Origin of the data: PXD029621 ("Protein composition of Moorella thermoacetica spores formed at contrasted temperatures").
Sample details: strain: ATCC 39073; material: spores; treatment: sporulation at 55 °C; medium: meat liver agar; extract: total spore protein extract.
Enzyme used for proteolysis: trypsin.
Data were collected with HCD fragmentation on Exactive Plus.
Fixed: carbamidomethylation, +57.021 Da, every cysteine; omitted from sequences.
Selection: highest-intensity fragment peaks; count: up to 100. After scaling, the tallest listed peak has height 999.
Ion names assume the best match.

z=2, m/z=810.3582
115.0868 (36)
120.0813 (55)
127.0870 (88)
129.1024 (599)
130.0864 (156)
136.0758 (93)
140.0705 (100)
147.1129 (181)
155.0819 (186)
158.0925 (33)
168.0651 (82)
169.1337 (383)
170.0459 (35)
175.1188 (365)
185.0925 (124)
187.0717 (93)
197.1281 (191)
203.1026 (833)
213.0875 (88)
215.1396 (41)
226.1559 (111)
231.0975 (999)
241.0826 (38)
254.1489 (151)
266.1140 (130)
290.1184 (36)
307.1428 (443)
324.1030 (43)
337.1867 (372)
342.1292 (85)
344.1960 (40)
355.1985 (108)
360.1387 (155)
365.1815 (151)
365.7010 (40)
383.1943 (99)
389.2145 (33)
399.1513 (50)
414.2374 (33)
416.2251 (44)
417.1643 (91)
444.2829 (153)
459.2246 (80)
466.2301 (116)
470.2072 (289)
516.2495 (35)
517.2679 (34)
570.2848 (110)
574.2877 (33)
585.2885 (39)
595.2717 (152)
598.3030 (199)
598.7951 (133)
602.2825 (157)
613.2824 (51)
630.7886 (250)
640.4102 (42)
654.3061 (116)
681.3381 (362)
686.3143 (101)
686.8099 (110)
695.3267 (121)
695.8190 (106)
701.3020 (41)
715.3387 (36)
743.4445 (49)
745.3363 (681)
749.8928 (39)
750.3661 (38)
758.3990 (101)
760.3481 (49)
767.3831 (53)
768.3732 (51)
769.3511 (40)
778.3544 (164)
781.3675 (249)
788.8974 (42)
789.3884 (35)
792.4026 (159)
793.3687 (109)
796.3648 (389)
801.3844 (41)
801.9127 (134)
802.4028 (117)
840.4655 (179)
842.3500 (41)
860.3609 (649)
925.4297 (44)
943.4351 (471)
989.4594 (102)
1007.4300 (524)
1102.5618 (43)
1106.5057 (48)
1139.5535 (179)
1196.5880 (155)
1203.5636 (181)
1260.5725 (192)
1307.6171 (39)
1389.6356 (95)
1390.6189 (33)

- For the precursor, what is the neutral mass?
  1618.702 Da; that is (m/z − 1.00728) times 2.

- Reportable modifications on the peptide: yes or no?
  Yes, namely deamidation on N8 and oxidation on M9.

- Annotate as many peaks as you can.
  147.1129 [y(1) +K], 307.1428 [y(2) +C], 470.2072 [y(3) +Y], 598.3030 [y(4) +K], 745.3363 [y(5) +M(ox)], 860.3609 [y(6) +N(deam)], 1007.4300 [y(7) +F], 1106.5057 [y(8) +V], 1203.5636 [y(9) +P], 602.2825 [y(9)++], 1260.5725 [y(10) +G], 630.7886 [y(10)++], 1389.6356 [y(11) +E], 231.0975 [b(2) +TE], 360.1387 [b(3) +E], 417.1643 [b(4) +G], 613.2824 [b(6) +PV], 760.3481 [b(7) +F], 129.1024 [y(1)-H2O], 130.0864 [y(1)-NH3], 290.1184 [y(2)-NH3], 681.3381 [y(5)-CH4SO], 796.3648 [y(6)-CH4SO], 943.4351 [y(7)-CH4SO], 1139.5535 [y(9)-CH4SO], 570.2848 [y(9)-CH4SO++], 598.7951 [y(10)-CH4SO++], 686.3143 [y(11)-H2O++], 686.8099 [y(11)-NH3++], 213.0875 [b(2)-H2O], 342.1292 [b(3)-H2O], 399.1513 [b(4)-H2O], 595.2717 [b(6)-H2O], 203.1026 [a(2)], 585.2885 [a(6)], 778.3544 [precursor-CH4SO++], 127.0870 [int(GP-CO)], 155.0819 [int(GP)], 169.1337 [int(PV-CO)], 187.0717 [int(EG)], 197.1281 [int(PV)], 254.1489 [int(GPV)], 324.1030 [int(YC)], 344.1960 [int(PVF)], 383.1943 [int(EGPV)], 459.2246 [int(PVFN(deam))], 120.0813 [immonium F], 136.0758 [immonium Y]

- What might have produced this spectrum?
  #1 TEEGPVFN(deam)M(ox)KYCK: 99%

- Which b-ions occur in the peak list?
  b2, b3, b4, b6 and b7.

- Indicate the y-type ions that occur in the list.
  y1, y2, y3, y4, y5, y6, y7, y8, y9, y10 and y11.

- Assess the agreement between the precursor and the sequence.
  Calc. m/z 810.3576, error +0.7 ppm.